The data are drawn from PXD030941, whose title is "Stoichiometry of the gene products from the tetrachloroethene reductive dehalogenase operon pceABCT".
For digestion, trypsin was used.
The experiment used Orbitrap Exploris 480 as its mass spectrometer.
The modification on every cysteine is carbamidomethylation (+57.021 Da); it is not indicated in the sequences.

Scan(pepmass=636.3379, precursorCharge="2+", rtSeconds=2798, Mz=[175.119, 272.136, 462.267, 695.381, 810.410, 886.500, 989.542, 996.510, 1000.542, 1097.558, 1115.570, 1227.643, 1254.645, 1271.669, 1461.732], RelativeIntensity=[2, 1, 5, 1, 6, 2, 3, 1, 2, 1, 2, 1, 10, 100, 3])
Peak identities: 175.119 is y1+ +R | 462.267 is y4+ +SVT | 886.500 is y8+ | 1000.542 is y9+ +N | 1115.570 is y10+ +D | 272.136 is b2+ +RD | 695.381 is b6+ | 810.410 is b7+ +D | 996.510 is b9+ +SV | 1097.558 is b10+ +T | 1271.669 is precursor+
Best hit: RDNPVIDSVTR
Confidence: very strong, 99%
Mods: none
Bond coverage: 7 of 10
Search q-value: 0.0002
Specificity: one end was not made by the enzyme